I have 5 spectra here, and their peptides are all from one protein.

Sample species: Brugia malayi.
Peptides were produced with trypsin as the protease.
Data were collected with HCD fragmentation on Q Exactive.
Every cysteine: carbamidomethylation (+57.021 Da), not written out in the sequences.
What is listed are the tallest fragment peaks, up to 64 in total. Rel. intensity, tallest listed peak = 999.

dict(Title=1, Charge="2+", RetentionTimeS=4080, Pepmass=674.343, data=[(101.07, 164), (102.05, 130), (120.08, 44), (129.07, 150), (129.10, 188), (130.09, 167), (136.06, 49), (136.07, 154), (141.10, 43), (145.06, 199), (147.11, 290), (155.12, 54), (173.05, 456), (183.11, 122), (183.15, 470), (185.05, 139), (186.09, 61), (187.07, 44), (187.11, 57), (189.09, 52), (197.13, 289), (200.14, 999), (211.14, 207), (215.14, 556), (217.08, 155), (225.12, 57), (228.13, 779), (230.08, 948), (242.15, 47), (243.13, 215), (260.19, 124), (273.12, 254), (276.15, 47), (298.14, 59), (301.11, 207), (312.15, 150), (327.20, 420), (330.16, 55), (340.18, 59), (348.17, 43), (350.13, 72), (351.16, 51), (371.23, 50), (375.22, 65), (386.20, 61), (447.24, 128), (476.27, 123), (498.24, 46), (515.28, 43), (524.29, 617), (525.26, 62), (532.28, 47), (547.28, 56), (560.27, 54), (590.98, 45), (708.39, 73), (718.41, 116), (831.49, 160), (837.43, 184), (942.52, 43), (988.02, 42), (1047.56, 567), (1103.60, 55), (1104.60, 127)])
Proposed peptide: DGGAPIEGYIVEK
Est. probability: 99%
Peak annotations: {"b(3)": 230.08, "y(9)++": 524.29, "y(9)": 1047.56, "b(2)": 173.05, "y(1)": 147.11, "a(4)": 273.12, "b(4)": 301.11, "a(2)": 145.06, "y(1)-H2O": 129.10, "y(7)": 837.43, "y(1)-NH3": 130.09, "immonium Y": 136.07, "immonium E": 102.05, "y(6)": 708.39, "EGY internal": 350.13, "y(3)": 375.22, "GGA internal": 186.09, "PIE internal": 340.18, "PIEGY internal": 560.27, "y(2)": 276.15, "y(9)-H2O++": 515.28}

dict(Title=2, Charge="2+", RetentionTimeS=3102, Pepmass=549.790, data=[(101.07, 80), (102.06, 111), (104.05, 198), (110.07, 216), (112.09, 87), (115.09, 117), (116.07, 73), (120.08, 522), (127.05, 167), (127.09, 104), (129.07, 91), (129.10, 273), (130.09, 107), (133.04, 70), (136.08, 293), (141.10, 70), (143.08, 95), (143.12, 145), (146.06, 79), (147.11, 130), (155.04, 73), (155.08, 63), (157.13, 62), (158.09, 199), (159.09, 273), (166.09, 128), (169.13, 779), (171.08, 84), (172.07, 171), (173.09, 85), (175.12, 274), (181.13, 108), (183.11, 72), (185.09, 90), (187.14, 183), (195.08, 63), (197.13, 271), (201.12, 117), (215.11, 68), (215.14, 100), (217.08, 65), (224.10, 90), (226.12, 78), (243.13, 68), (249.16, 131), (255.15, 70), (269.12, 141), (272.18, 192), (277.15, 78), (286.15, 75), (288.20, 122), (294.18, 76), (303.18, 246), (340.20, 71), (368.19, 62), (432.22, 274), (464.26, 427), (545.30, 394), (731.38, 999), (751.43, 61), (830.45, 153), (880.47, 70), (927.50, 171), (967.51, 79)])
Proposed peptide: GNPVWIEAGR
Est. probability: 99%
Peak annotations: {"y(6)": 731.38, "y(8)++": 464.26, "y(5)": 545.30, "y(1)": 175.12, "y(4)": 432.22, "immonium W": 159.09, "y(3)": 303.18, "y(1)-NH3": 158.09, "y(8)": 927.50, "b(2)": 172.07, "y(7)": 830.45, "b(3)": 269.12, "immonium E": 102.06, "immonium R-NH3": 112.09, "y(3)-NH3": 286.15, "b(2)-NH3": 155.04, "a(4)": 340.20, "y(2)-NH3": 215.11, "b(4)": 368.19}

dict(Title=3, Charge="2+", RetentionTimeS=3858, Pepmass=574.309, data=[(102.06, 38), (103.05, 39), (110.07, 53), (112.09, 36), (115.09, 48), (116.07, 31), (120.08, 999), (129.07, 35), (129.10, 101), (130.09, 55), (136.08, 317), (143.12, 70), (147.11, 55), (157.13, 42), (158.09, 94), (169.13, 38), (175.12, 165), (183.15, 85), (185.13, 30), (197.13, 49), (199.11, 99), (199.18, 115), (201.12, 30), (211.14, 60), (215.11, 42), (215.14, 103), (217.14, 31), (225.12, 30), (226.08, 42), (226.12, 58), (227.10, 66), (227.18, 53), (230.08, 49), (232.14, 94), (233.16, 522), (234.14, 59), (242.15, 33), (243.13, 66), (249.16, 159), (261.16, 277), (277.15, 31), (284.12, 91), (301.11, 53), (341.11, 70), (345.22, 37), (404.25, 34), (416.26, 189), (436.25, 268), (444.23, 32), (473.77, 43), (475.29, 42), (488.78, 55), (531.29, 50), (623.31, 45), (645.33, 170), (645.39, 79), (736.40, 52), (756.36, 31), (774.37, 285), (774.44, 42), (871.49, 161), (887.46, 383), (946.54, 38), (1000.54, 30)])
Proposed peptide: FLIENDAIGR
Est. probability: 99%
Peak annotations: {"immonium F": 120.08, "a(2)": 233.16, "y(8)": 887.46, "y(7)": 774.37, "b(2)": 261.16, "y(4)": 416.26, "y(6)": 645.33, "y(1)": 175.12, "LI-CO internal": 199.18, "IE-CO internal": 215.14, "y(1)-NH3": 158.09, "y(2)": 232.14, "IE internal": 243.13, "NDA internal": 301.11, "LI internal": 227.18, "y(5)": 531.29, "ND internal": 230.08, "y(2)-NH3": 215.11, "AI-CO internal": 157.13, "immonium E": 102.06, "y(3)": 345.22, "immonium R-NH3": 112.09, "AIG internal": 242.15, "y(8)++": 444.23, "y(7)-H2O": 756.36, "AI internal": 185.13, "IE-H2O internal": 225.12, "y(9)": 1000.54}
Probably co-isolated: LYPEGLAGLSK/2 at m/z 574.32, with y(1) 147.11, y(2) 234.14, b(2) 277.15, y(4) 404.25, y(5) 475.29, y(7) 645.39, y(8) 774.44, y(9) 871.49

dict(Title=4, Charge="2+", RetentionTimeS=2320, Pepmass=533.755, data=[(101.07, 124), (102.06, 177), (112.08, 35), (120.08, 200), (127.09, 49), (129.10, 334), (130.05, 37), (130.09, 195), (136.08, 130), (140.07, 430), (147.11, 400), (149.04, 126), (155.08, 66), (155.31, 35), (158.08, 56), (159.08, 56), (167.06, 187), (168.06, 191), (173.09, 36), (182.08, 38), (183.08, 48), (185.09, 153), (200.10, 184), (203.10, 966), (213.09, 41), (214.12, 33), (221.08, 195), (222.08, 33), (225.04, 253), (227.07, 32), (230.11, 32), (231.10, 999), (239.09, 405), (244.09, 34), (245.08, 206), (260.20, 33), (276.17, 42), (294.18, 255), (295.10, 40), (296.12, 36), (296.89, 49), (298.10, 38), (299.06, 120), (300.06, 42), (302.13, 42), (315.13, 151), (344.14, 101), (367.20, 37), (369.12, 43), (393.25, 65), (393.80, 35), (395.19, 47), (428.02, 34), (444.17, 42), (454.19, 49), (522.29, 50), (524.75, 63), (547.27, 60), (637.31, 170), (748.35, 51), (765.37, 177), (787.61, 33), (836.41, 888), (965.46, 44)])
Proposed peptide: TEAQDEVFK
Est. probability: 99%
Peak annotations: {"b(2)": 231.10, "a(2)": 203.10, "y(7)": 836.41, "y(1)": 147.11, "y(1)-H2O": 129.10, "y(2)": 294.18, "DE internal": 245.08, "immonium F": 120.08, "y(1)-NH3": 130.09, "AQ internal": 200.10, "y(6)": 765.37, "immonium E": 102.06, "y(5)": 637.31, "AQD internal": 315.13, "immonium Q": 101.07, "DEV internal": 344.14, "y(3)": 393.25, "precursor-H2O++": 524.75, "y(6)-NH3": 748.35, "y(4)": 522.29, "y(8)": 965.46, "EAQD internal": 444.17, "b(3)": 302.13, "y(2)-H2O": 276.17, "b(2)-H2O": 213.09, "QD internal": 244.09, "DE-H2O internal": 227.07}

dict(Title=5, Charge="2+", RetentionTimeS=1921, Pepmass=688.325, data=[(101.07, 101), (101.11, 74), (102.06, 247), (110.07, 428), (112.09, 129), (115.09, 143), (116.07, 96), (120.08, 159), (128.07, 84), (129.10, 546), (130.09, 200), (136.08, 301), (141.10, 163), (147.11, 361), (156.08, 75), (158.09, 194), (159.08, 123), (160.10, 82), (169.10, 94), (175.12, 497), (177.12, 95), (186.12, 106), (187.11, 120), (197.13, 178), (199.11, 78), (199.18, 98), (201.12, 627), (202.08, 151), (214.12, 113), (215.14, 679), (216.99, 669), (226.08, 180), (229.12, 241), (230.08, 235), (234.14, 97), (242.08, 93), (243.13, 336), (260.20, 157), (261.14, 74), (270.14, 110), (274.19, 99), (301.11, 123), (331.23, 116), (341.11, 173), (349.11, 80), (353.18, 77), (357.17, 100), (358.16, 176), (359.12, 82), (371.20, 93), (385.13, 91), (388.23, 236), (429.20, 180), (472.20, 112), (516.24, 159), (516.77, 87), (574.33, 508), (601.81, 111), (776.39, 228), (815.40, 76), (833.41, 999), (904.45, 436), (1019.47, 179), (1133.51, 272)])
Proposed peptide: LENDAGSDSVNVR
Est. probability: 99%
Peak annotations: {"y(8)": 833.41, "a(2)": 215.14, "y(5)": 574.33, "y(1)": 175.12, "y(9)": 904.45, "b(2)": 243.13, "y(11)": 1133.51, "immonium E": 102.06, "y(3)": 388.23, "y(7)": 776.39, "y(1)-NH3": 158.09, "y(10)": 1019.47, "END-H2O internal": 341.11, "immonium R-NH3": 112.09, "NDA internal": 301.11, "b(4)": 472.20, "b(3)": 357.17, "y(2)": 274.19, "y(3)-NH3": 371.20, "END internal": 359.12, "y(8)-H2O": 815.40}

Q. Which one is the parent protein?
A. non-specific serine/threonine protein kinase (bma-unc-22, A0A0K0JSP5).